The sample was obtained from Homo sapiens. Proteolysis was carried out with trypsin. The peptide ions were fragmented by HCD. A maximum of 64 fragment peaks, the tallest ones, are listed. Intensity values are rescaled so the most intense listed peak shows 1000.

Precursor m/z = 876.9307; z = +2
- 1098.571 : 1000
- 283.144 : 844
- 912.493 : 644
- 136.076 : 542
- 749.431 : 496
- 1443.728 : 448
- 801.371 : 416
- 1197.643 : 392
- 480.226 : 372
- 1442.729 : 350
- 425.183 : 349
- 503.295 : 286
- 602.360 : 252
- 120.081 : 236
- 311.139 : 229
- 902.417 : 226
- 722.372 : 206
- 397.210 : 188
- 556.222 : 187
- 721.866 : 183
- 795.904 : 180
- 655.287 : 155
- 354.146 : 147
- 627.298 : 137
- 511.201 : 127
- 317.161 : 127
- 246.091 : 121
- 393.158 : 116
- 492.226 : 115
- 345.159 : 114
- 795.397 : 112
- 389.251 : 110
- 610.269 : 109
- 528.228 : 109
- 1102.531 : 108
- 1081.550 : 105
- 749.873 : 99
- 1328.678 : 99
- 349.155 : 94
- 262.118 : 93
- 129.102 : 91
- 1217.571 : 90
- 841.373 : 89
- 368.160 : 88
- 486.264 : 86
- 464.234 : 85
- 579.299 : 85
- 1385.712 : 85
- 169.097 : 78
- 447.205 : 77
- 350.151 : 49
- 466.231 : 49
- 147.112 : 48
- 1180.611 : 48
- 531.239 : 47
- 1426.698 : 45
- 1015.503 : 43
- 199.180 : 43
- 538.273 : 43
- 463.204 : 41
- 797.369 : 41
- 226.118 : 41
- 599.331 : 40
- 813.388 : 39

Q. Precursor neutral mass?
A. 1751.847 Da, calculated as (m/z − 1.00728) × 2.

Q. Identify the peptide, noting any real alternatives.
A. YFGGMVWYFVNNKK, 99%

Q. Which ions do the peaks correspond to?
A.
1098.571  y8
283.144  a2
912.493  y7
136.076  Imm-Y
749.431  y6
1443.728  y12 isotope
1197.643  y9
1442.729  y12
425.183  b4
503.295  y4
602.360  y5
120.081  Imm-F
311.139  b2
722.372  y12 2+ isotope
556.222  b5
721.866  y12 2+
795.904  y13 2+ isotope
655.287  b6
627.298  a6
246.091  int. GGM
393.158  int. FGGM
345.159  int. GGMV
795.397  y13 2+
389.251  y3
528.228  a5
1081.550  y8-NH3
1328.678  y10
262.118  int. FGG
129.102  y1-H2O
841.373  b7
368.160  b3
486.264  y4-NH3
1385.712  y11
350.151  b3-H2O
147.112  y1
1180.611  y9-NH3
599.331  y9 2+